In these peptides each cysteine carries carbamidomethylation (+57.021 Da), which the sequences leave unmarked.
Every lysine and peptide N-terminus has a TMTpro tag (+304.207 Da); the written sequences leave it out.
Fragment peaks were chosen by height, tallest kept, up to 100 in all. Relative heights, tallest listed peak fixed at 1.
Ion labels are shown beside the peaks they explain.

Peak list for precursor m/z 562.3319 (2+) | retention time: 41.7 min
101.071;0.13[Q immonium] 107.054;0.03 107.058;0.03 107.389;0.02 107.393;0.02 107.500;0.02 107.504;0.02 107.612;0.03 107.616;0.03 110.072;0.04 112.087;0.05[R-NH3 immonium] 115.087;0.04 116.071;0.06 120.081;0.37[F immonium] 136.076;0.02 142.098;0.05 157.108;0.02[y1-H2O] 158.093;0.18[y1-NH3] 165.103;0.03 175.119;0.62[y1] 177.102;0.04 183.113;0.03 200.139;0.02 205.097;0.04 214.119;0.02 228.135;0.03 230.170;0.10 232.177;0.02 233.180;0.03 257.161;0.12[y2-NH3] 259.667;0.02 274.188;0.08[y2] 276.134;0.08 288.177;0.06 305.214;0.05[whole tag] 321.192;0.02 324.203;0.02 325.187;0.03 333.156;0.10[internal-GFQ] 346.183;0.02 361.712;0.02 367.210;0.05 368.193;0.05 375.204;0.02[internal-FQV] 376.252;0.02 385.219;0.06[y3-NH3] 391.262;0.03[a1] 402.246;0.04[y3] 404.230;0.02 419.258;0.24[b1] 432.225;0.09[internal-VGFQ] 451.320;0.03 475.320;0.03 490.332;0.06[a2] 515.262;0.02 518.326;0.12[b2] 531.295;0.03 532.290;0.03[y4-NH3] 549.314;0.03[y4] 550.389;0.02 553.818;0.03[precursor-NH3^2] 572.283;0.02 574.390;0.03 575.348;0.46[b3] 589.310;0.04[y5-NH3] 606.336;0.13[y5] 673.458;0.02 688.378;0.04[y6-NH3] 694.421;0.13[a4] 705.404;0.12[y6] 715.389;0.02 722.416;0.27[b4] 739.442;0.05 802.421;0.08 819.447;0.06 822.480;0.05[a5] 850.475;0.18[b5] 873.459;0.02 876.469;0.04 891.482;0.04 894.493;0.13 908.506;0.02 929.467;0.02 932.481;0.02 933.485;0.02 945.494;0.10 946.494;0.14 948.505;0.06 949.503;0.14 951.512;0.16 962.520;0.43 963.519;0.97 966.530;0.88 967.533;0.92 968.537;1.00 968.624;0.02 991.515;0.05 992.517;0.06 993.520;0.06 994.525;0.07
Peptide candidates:
* NVGFQVR: confident, 99%
Modifications: only the fixed ones
Calculated mass: 1122.6470 Da
Precursor error: +2.0 ppm
Intensity explained: 36%
Bonds covered: 6 of 6
Protein: ATP-dependent RNA helicase DHX30 (DHX30, Q7L2E3)
Protein positions: 514-520
Species: Homo sapiens
Precursor neutral mass: 1122.649 Da
Order taken from the database: none

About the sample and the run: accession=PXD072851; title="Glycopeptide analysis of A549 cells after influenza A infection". Cells lysed in strong lysis buffer, trypsin digestion, TMT labelling, glycopeptide enrichment with phenylboronic acid beads (glyco proteome), off-line pre-fractionation, nano-LC-MS/MS on Orbitrap (Q Exactive Plus / Exploris 480). Experimental condition: organism: Homo sapiens; influenza A virus; strain: A549; material: cells; fraction: F14. The proteins were cleaved with trypsin. For these spectra the fragmentation method was HCD.